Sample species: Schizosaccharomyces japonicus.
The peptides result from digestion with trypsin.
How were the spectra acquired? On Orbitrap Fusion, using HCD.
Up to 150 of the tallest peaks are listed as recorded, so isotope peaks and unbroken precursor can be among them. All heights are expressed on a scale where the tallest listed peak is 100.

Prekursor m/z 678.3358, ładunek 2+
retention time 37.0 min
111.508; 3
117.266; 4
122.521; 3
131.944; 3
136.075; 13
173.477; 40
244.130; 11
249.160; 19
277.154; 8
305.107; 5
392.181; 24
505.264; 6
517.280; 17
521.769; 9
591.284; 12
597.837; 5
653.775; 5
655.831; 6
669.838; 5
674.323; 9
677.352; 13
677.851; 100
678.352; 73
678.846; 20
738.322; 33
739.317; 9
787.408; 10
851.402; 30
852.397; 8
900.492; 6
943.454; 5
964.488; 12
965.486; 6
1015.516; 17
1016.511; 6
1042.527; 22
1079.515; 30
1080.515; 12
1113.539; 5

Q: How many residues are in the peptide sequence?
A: It has 11 residues.

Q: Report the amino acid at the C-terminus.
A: R, that is, arginine.

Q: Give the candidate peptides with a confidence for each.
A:
- YLDLIM(+15.99)NNSTR	secure, 99%

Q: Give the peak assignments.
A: y5 at 591.284; y6 at 738.322; y7 at 851.402; y8 at 964.488; y9 at 1079.515; b2 at 277.154; b3 at 392.181; b4 at 505.264; y6-CH4SO at 674.323; y7-CH4SO at 787.408; y8-CH4SO at 900.492; y9-CH4SO at 1015.516; b9-CH4SO at 1016.511; a2 at 249.160; imm. Y at 136.075; y8 iso1 at 965.486; y9 iso1 at 1080.515

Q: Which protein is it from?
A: Lysine--tRNA ligase (krs1, B6JVS2), residues 234 to 244.

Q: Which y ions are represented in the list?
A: y5, y6, y7, y8 and y9.